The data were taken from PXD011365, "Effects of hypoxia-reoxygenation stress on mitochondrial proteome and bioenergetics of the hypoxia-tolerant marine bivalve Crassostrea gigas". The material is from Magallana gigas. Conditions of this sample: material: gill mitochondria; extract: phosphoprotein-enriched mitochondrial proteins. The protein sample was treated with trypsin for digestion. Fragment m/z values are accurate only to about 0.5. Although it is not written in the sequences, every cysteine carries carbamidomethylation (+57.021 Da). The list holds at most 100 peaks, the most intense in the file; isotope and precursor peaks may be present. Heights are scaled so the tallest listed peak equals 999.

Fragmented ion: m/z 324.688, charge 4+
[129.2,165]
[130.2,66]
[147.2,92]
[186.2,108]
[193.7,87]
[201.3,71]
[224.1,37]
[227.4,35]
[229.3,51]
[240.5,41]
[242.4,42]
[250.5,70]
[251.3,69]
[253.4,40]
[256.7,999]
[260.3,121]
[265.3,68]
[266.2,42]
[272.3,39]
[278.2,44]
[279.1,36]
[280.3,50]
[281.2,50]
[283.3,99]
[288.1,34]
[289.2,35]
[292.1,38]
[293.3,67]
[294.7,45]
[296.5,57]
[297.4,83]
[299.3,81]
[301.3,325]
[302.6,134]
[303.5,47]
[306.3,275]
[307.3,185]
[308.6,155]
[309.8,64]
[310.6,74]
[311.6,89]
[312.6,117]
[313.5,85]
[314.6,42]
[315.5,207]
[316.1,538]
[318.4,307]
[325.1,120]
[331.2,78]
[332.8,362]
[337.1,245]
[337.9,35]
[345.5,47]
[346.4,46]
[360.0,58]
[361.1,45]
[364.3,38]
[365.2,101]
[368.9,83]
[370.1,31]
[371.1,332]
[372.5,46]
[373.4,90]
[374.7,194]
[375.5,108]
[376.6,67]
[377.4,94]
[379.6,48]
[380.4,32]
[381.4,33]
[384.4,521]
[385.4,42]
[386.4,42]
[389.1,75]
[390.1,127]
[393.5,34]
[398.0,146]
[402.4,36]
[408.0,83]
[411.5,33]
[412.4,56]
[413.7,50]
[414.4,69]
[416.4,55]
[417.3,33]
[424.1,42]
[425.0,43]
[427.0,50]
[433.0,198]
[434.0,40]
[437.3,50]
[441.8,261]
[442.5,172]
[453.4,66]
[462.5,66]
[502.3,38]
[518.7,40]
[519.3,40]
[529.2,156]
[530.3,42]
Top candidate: GKDIDHKEIIK 99%
Mods: none
Chemical formula: C57H98N16O18
Bonds covered: 9 of 10
Order not fixed by the main ion series: G1-K2
Peak identities: [(316.1, "y5(2+)"), (384.4, "y6(2+)"), (332.8, "y8(3+)"), (371.1, "y9(3+)"), (301.3, "b3"), (441.8, "y7(2+)"), (529.2, "b5"), (398.0, "b7(2+)"), (260.3, "y2"), (186.2, "b2"), (283.3, "b3-H2O"), (147.2, "y1"), (373.4, "y3"), (414.4, "b4"), (530.3, "b5 13C")]